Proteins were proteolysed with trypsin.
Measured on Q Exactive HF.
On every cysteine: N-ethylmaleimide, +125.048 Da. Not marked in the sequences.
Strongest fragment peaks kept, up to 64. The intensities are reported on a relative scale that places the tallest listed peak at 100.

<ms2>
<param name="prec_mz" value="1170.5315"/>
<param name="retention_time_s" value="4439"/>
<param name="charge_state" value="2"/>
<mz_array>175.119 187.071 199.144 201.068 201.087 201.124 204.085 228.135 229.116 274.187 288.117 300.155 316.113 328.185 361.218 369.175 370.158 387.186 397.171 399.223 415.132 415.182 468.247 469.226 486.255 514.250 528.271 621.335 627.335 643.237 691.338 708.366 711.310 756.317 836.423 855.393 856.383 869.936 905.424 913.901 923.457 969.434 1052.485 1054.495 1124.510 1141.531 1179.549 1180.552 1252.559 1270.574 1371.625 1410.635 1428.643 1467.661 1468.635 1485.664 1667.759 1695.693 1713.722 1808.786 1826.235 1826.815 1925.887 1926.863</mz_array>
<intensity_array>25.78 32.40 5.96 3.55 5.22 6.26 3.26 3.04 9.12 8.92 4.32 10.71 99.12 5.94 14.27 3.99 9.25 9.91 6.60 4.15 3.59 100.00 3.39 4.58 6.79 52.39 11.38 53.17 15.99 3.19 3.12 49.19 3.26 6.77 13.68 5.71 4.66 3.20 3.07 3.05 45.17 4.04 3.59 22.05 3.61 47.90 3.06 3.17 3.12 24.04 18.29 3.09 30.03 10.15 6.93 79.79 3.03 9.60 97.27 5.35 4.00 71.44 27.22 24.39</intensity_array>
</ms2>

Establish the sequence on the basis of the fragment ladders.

For precursor m/z 1170.5315 and charge 2+: neutral mass 2339.048 Da.

y series from the C-terminal end, starting value H2O + H+ (19.018):
y1 175.119: +156.101 = R
y2 274.187: +99.068 = V
y3 361.218: +87.031 = S
y5 621.335: +260.117 = a gap, perhaps L/I + M(+15.99), or P + Y
y6 708.366: +87.031 = S
y7 836.423: +128.057 = Q
y8 923.457: +87.034 = S
y9 1054.495: +131.038 = M
y10 1141.531: +87.036 = S
y11 1270.574: +129.043 = E
y12 1371.625: +101.051 = T
y13 1428.643: +57.018 = G
y14 1485.664: +57.021 = G
y15 1713.722: +228.058 = C(+125.05)
y16 1826.815: +113.093 = L/I
y17 1925.887: +99.072 = V
Last y -> MH+ (whole peptide): 414.17 = a gap, left open

Beginning at a proton (1.007), read the b ions from the N-terminus:
b(n) 187.071: +186.064 = a gap, perhaps W, or A + D, or E + G
b(n) 316.113: +129.042 = E
b(n) 415.182: +99.069 = V
b(n) 514.250: +99.068 = V
b(n) 627.335: +113.085 = L/I
b(n) 855.393: +228.058 = C(+125.05)
b(n) 969.434: +114.041 = possibly N, or G + G

Together the steps give (186.064 Da)EVVLCGGTESMSQS(260.117 Da)SVR, with each open stretch written as its mass. L = Leu or Ile.

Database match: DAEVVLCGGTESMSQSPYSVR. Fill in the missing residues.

DA weighs 186.064, for the gap of 186.064.
PY weighs 260.116, for the gap of 260.117.
Calculated mass 2339.041 Da; observed 2339.048 Da.

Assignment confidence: 0.99
Peak assignments: 175.119 = y1, 187.071 = b2, 199.144 = int. VV, 201.087 = int. AE, 201.124 = int. EV-CO, 229.116 = int. EV, 274.187 = y2, 288.117 = a3, 300.155 = int. AEV, 316.113 = b3, 328.185 = int. EVV, 361.218 = y3, 387.186 = a4, 397.171 = b4-H2O, 399.223 = int. AEVV, 415.182 = b4, 486.255 = a5, 514.250 = b5, 621.335 = y5, 627.335 = b6, 691.338 = y6-NH3, 708.366 = y6, 836.423 = y7, 855.393 = b7, 913.901 = y16²⁺, 923.457 = y8, 969.434 = b9, 1054.495 = y9, 1124.510 = y10-NH3, 1141.531 = y10, 1252.559 = y11-H2O, 1270.574 = y11, 1371.625 = y12, 1410.635 = y13-H2O, 1428.643 = y13, 1467.661 = y14-H2O, 1468.635 = y14-NH3, 1485.664 = y14, 1713.722 = y15, 1808.786 = y16-H2O, 1826.815 = y16, 1925.887 = y17